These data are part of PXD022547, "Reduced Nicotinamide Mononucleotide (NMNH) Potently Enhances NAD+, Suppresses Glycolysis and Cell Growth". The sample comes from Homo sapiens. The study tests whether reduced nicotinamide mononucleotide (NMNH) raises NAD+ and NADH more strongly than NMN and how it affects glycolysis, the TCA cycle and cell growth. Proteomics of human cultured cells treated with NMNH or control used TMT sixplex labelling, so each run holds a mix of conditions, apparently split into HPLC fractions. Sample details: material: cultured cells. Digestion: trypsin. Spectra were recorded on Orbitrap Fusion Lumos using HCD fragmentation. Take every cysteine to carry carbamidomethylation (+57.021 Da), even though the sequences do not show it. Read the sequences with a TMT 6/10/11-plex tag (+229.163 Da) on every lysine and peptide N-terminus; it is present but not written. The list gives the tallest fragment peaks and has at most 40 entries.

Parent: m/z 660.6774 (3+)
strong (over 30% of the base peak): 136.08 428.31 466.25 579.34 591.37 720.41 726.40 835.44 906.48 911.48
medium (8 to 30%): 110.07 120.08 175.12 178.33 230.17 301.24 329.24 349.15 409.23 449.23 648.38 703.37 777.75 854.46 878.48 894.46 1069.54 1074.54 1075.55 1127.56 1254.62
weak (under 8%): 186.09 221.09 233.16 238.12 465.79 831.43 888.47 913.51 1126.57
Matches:
1. VVYEN(+0.98)AYGQFIGPHR (confidence 99%)
Calculated monoisotopic mass: 1979.0104 Da
Precursor error: -0.0 ppm
Share of listed intensity explained: 91%
Organism: Homo sapiens
Neutral mass: 1979.010 Da
Identified fragments: imm(H) (110.07); imm(F) (120.08); imm(Y) (136.08); y1 (175.12); internal-GQ (186.09); internal-YG (221.09); whole tag (230.17); a1 (301.24); b1 (329.24); internal-YGQ (349.15); y3 (409.23); b2 (428.31); y4-17 (449.23); y4 (466.25); y5 (579.34); b3 (591.37); b4 (720.41); y6 (726.40); b5 (835.44); y7 (854.46); a6 (878.48); b6-18 (888.47); y8-17 (894.46); b6 (906.48); y8 (911.48); b7 (1069.54); y9 (1074.54); y9 isotope (1075.55); b8 (1126.57); b8 isotope (1127.56); b9 (1254.62)